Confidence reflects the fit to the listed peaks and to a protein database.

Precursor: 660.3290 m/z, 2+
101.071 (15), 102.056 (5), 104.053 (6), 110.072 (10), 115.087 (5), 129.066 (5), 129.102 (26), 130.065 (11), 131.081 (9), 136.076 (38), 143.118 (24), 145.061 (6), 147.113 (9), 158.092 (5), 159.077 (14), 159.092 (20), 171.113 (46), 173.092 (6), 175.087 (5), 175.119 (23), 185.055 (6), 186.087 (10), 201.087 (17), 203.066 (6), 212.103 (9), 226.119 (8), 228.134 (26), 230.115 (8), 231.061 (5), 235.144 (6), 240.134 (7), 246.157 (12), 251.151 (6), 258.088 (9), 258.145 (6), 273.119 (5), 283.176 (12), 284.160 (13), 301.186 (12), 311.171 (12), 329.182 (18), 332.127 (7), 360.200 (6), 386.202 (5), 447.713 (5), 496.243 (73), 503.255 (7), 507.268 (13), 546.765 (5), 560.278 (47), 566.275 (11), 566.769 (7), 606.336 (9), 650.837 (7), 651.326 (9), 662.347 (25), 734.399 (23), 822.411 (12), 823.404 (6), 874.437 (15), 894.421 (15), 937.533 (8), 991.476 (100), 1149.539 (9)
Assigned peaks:
imm Q 101.071
int. AG 129.066
int. GT-CO 131.081
a2 143.118
y1-NH3 158.092
int. GT 159.077
b2 171.113
y1 175.119
int. GQ 186.087
int. AGT-H2O 212.103
b3 228.134
int. AGT 230.115
a4 301.186
b4-H2O 311.171
b4 329.182
y3 360.200
y8(2+) 447.713
y9(2+) 496.243
y4 507.268
y10(2+) 546.765
y11-H2O(2+) 566.275
y11-NH3(2+) 566.769
y5 606.336
precursor-H2O(2+) 651.326
y7 734.399
y8 894.421
y9 991.476
y11 1149.539
Interpretation: VAGTPC[Carbamidomethyl]GAVFGQR - 99%
Share of listed intensity explained: 56%; Bonds covered: 9 of 12; Taxon: Homo sapiens; Stretches of unproven order: V1-A2, G7-A8, G11-Q12

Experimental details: Source organism: Homo sapiens. Protease for the digest: trypsin. Instrument used: Q Exactive Plus. Fragmentation used: HCD.